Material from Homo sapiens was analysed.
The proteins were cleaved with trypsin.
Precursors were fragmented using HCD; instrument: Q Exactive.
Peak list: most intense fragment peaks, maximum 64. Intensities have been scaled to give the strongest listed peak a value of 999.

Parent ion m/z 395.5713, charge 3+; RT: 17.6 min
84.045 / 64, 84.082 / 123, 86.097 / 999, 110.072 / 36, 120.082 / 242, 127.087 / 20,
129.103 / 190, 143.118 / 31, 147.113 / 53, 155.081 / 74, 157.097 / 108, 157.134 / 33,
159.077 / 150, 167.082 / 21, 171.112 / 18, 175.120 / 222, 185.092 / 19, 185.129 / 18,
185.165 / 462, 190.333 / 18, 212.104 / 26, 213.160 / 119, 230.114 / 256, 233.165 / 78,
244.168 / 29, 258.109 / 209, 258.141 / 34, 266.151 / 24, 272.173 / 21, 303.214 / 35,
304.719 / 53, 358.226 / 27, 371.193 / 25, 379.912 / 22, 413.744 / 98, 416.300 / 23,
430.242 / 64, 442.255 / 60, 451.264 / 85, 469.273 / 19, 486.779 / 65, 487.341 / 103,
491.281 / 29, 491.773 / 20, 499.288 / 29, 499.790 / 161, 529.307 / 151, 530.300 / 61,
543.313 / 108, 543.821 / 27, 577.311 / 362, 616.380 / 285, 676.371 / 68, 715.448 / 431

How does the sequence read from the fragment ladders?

Precursor m/z 395.5713 at 3+ works out to 1183.692 Da neutral mass.

The y series is read from the C-terminus and starts from water plus a proton (19.018):
y1 175.120: +156.102 = R
y2 303.214: +128.094 = K
y3 416.300: +113.086 = L/I
y4 487.341: +71.041 = A
y5 616.380: +129.039 = E
y6 715.448: +99.068 = V
From the final y ion to the whole peptide (MH+): 469.25 = residues not identified by this step

Putting the steps together: <469.25>VEALKR. This is not a full sequence. Any L could be I.

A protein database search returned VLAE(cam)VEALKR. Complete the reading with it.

469.25 Da is VLAE(cam), whose residues add up to 469.254.
Its calculated mass is 1183.692 Da, and the precursor gives 1183.692.

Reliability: 0.90
Fragment assignments:
ion	m/z
y1	175.120
y2	303.214
y3	416.300
y4	487.341
y4^2	244.168
y5	616.380
y6	715.448
y6^2	358.226
y7^2	451.264
y8^2	486.779
y9^2	543.313
b2	213.160
y7-H2O^2	442.255
a2	185.165
int(LA-CO)	157.134
int(LA)	185.129
int(AE(cam)-CO)	230.114
int(AE(cam))	258.109
int(LAE(cam))	371.193
Imm-E-H2O	84.045
Imm-K-NH3	84.082
Imm-L/I	86.097